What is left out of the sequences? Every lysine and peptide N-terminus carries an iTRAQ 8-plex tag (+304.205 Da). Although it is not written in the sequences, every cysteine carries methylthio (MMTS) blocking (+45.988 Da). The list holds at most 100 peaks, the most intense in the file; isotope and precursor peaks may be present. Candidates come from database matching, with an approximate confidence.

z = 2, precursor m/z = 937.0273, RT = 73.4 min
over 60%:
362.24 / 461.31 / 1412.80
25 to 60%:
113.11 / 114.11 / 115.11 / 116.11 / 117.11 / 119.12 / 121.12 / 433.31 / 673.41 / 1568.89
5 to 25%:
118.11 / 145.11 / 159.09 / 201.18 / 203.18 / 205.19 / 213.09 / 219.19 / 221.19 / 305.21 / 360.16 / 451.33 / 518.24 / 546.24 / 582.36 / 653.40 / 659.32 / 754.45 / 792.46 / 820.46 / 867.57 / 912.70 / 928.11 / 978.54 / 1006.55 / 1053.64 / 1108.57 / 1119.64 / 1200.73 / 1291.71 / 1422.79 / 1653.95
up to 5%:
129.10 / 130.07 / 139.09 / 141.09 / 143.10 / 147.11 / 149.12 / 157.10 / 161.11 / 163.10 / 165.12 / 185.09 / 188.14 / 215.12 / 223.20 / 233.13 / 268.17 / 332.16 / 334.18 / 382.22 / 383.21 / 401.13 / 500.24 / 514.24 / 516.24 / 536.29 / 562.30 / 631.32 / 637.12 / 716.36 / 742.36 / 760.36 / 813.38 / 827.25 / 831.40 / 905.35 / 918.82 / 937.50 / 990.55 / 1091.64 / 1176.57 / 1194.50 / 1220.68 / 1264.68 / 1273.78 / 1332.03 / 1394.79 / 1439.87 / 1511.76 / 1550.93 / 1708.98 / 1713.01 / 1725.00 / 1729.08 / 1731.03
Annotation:
mz,ion
451.33,y1
582.36,y2
653.40,y3
754.45,y4
867.57,y5
1053.64,y6
1200.73,y7
1412.80,y9
1511.76,y10
362.24,b1
461.31,b2
673.41,b4
820.46,b5
1006.55,b6
1119.64,b7
1220.68,b8
1291.71,b9
1422.79,b10
518.24,y6-H2O++
1273.78,b9-H2O
334.18,a1
433.31,a2
792.46,a5
978.54,a6
1091.64,a7
928.11,precursor-H2O++
159.09,Imm-W
What it could be: {"GVPDFWLTAMK": "confident"}
Mods: only the fixed ones
Formula: C74[13C]14H137N19[15N]2O21S
Precursor error: -1.5 ppm
Intensity explained: 51%
Backbone bonds with an ion: 9 of 10
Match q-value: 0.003
Neutral mass: 1872.040 Da
Residues the ladder does not order: P3-D4

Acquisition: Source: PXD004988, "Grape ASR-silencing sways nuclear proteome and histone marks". Organism: Vitis vinifera. The study examines how RNAi knockdown of the grape ASR gene VvMSA affects the nuclear proteome of embryogenic cells. Nuclear proteins from wild-type and VvMSA-RNAi cells, four biological replicates each, were split into three sequential extraction fractions. Each fraction set was compared by iTRAQ 8-plex after SCX peptide fractionation. Conditions of this sample: strain: 41B embryogenic cell line; material: nuclei of embryogenic suspension cells; medium: half-strength MS medium with glycerol, maltose and naphthoxyacetic acid; extract: NaCl fraction (nucleosolic proteins); itraq mix: wild type (4 channels) and VvMSA-RNAi (4 channels). The peptides come from proteins digested with trypsin. Acquisition instrument: LTQ Orbitrap Velos. Fragments were measured at unit resolution, so match them within 0.5 m/z.